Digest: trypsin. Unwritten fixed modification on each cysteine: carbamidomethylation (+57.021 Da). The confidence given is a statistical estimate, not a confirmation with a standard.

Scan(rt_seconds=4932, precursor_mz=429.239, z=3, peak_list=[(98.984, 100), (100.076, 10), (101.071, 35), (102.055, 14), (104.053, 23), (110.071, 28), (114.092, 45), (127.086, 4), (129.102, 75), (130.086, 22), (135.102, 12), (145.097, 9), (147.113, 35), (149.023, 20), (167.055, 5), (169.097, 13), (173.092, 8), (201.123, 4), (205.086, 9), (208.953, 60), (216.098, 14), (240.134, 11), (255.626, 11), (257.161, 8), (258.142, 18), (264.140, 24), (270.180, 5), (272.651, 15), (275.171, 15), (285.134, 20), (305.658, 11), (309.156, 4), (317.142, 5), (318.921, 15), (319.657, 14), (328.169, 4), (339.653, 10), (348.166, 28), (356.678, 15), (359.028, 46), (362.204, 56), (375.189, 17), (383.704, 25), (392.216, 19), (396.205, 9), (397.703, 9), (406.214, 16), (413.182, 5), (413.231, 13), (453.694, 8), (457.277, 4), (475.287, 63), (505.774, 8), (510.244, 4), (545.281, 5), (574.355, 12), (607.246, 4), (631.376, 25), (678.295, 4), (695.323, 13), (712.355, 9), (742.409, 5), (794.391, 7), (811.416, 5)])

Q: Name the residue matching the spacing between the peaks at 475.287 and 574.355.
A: Gap 99.068: valine (V), residue mass 99.068.

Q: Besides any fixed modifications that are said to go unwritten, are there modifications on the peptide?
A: Modifications to report: none.

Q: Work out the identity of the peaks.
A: 147.113 = y1 +K | 275.171 = y2 +Q | 362.204 = y3 +S | 475.287 = y4 +I | 574.355 = y5 +V | 631.376 = y6 +G | 505.774 = y9^2 +HNQ | 413.231 = b3 +KFH | 264.140 = b4^2 +N | 328.169 = b5^2 +Q | 712.355 = b6 +G | 356.678 = b6^2 | 811.416 = b7 +V | 406.214 = b7^2 | 129.102 = y1-H2O | 130.086 = y1-NH3 | 257.161 = y2-H2O | 258.142 = y2-NH3 | 173.092 = y3-NH3^2 | 457.277 = y4-H2O | 742.409 = y7-NH3 | 396.205 = b3-NH3 | 510.244 = b4-NH3 | 255.626 = b4-NH3^2 | 319.657 = b5-NH3^2 | 695.323 = b6-NH3 | 348.166 = b6-NH3^2 | 794.391 = b7-NH3 | 397.703 = b7-NH3^2 | 201.123 = internal IS | 216.098 = internal SQ | 270.180 = internal GVI | 285.134 = internal FH | 101.071 = imm(Q) | 110.071 = imm(H)

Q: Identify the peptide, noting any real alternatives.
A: KFHNQGVISQK (0.99)

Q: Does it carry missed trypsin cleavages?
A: The number of missed sites is 1: after K1.